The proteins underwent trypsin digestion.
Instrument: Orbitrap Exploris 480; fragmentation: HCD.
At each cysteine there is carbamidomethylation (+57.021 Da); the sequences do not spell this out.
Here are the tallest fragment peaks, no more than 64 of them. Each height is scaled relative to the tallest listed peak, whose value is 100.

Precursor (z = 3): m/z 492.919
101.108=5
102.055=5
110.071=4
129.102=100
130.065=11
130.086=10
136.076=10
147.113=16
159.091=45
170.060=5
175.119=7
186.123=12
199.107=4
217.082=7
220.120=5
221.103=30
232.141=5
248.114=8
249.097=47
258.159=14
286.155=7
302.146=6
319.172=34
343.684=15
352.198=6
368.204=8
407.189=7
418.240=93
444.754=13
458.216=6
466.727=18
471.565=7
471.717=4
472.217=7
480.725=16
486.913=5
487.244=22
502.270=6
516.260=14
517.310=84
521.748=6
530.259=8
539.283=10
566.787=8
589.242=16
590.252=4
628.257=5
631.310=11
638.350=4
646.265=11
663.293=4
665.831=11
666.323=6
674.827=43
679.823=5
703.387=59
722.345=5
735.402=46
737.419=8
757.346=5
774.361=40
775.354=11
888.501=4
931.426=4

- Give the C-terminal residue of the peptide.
  Arginine (R)

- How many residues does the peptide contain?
  Number of residues: 13.

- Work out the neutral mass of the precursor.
  Neutral mass: 1475.735 Da; formula: (m/z − 1.00728) × 3.

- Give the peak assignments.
  175.119 -> y1 +R; 232.141 -> y2 +G; 319.172 -> y3 +S; 418.240 -> y4 +V; 517.310 -> y5 +V; 703.387 -> y6 +W; 352.198 -> y6^2; 888.501 -> y8 +GK; 444.754 -> y8^2; 502.270 -> y9^2 +D; 566.787 -> y10^2 +E; 631.310 -> y11^2 +E; 674.827 -> y12^2 +S; 589.242 -> b5; 646.265 -> b6 +G; 774.361 -> b7 +K; 480.725 -> b8^2 +W; 530.259 -> b9^2 +V; 302.146 -> y3-NH3; 343.684 -> y6-NH3^2; 665.831 -> y12-H2O^2; 666.323 -> y12-NH3^2; 199.107 -> b2-NH3; 628.257 -> b6-H2O; 757.346 -> b7-NH3; 471.717 -> b8-H2O^2; 472.217 -> b8-NH3^2; 521.748 -> b9-NH3^2; 101.108 -> a1; 486.913 -> parent-H2O^3; 487.244 -> parent-NH3^3; 186.123 -> internal GK; 217.082 -> internal SE; 258.159 -> internal WV-CO; 286.155 -> internal WV; 102.055 -> imm E; 159.091 -> imm W

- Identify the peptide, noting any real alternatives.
  KSEEDGKWVVSGR
ID confidence: 0.99